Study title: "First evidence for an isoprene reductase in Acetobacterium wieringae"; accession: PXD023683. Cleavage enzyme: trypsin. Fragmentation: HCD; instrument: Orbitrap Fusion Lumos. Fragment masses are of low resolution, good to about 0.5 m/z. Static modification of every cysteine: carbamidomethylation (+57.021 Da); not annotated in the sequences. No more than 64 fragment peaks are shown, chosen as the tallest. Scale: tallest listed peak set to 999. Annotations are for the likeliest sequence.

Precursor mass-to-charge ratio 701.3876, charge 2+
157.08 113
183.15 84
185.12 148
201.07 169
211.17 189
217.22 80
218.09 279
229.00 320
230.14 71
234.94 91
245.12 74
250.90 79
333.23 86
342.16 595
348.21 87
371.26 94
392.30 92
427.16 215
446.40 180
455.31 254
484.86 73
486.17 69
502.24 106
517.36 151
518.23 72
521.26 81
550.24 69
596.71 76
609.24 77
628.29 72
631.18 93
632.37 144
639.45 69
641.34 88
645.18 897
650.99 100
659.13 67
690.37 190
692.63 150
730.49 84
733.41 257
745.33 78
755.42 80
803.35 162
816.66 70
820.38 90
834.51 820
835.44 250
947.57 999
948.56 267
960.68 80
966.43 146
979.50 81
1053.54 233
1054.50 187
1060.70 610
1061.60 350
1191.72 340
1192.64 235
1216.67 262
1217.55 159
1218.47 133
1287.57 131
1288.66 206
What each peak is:
| m/z | ion |
|---|---|
| 218.09 | y2+ +AK |
| 446.40 | y4+ +EV |
| 517.36 | y5+ +A |
| 632.37 | y6+ +D |
| 733.41 | y7+ +T |
| 834.51 | y8+ +T |
| 947.57 | y9+ +I |
| 1060.70 | y10+ +I |
| 1191.72 | y11+ +M |
| 596.71 | y11++ |
| 1288.66 | y12+ +P |
| 645.18 | y12++ |
| 211.17 | b2+ +IP |
| 342.16 | b3+ +M |
| 455.31 | b4+ +I |
| 201.07 | y2-NH3+ |
| 550.24 | b5-H2O+ |
| 183.15 | a2+ |
| 692.63 | prec-H2O++ |
| 835.44 | y8+ 13C |
| 948.56 | y9+ 13C |
| 1061.60 | y10+ 13C |
| 1192.64 | y11+ 13C |
Suggested sequence: IPMIITTDAEVAK, 99%
Mods: none | Elemental formula: C62H108N14O20S | Calculated mass: 1400.7585 Da | Bond coverage: 10 of 12 | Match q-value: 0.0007 | Order not fixed by the main ion series: E10-V11, A12-K13